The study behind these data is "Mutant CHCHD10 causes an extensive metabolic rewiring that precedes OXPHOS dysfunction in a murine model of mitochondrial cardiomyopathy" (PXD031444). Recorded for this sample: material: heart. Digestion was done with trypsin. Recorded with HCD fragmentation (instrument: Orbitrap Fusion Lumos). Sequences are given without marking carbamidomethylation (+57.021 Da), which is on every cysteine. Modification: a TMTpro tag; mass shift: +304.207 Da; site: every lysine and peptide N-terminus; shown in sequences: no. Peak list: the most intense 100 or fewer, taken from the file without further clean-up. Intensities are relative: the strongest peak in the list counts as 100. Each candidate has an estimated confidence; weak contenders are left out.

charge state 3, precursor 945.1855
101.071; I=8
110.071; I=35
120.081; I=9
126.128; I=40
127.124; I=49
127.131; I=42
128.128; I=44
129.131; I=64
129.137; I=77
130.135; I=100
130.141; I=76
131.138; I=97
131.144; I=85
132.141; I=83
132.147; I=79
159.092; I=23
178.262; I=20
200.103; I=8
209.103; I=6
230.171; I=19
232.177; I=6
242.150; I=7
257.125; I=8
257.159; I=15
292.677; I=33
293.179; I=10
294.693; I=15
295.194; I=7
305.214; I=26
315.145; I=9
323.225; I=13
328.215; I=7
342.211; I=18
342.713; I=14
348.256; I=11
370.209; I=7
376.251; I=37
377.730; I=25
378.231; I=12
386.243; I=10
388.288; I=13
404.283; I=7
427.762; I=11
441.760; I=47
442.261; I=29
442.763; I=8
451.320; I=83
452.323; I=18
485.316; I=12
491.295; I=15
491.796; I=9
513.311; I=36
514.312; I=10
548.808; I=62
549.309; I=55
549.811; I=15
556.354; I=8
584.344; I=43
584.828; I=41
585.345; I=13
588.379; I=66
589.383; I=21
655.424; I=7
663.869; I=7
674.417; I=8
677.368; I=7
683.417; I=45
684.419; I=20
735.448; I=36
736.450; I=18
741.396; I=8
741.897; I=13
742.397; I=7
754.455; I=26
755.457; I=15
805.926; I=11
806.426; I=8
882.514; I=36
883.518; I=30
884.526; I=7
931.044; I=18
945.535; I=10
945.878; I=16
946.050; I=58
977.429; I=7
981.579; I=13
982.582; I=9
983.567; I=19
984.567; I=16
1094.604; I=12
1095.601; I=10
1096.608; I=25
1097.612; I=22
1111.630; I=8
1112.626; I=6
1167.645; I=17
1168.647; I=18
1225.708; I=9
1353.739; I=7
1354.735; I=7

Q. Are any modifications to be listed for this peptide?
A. None.

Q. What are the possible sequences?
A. AHAVAQVDAWQQLQTFFHK (near certain)

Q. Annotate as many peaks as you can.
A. 101.071 is immonium Q; 110.071 is immonium H; 120.081 is immonium F; 126.128 is reporter; 127.124 is reporter; 127.131 is reporter; 128.128 is reporter; 129.131 is reporter; 129.137 is reporter; 130.135 is reporter; 130.141 is reporter; 131.138 is reporter; 131.144 is reporter; 132.141 is reporter; 132.147 is reporter; 159.092 is immonium W; 200.103 is internal AQ; 209.103 is internal HA; 242.150 is internal QL; 257.125 is internal QQ; 257.159 is b2(2+); 292.677 is b3(2+); 293.179 is b3(2+) M+1; 294.693 is y2(2+); 295.194 is y2(2+) M+1; 305.214 is tag ion; 315.145 is internal WQ; 342.211 is b4(2+); 342.713 is b4(2+) M+1; 348.256 is a1; 370.209 is internal QQL; 376.251 is b1; 377.730 is b5(2+); 378.231 is b5(2+) M+1; 441.760 is b6(2+); 442.261 is b6(2+) M+1; 442.763 is b6(2+) M+2; 451.320 is y1; 452.323 is y1 M+1; 485.316 is a2; 491.295 is b7(2+); 491.796 is b7(2+) M+1; 513.311 is b2; 514.312 is b2 M+1; 548.808 is b8(2+); 549.309 is b8(2+) M+1; 549.811 is b8(2+) M+2; 556.354 is a3; 584.344 is b3; 585.345 is b3 M+1; 588.379 is y2; 589.383 is y2 M+1; 655.424 is a4; 677.368 is b10(2+); 683.417 is b4; 684.419 is b4 M+1; 735.448 is y3; 736.450 is y3 M+1; 741.396 is b11(2+); 741.897 is b11(2+) M+1; 742.397 is b11(2+) M+2; 754.455 is b5; 755.457 is b5 M+1; 882.514 is b6; 883.518 is b6 M+1; 884.526 is b6 M+2; 981.579 is b7; 982.582 is b7 M+1; 983.567 is y5; 984.567 is y5 M+1; 1094.604 is y6-NH3; 1095.601 is y6-NH3 M+1; 1096.608 is b8; 1097.612 is b8 M+1; 1111.630 is y6; 1112.626 is y6 M+1; 1167.645 is b9; 1168.647 is b9 M+1

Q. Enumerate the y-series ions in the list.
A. y1, y2, y3, y5 and y6.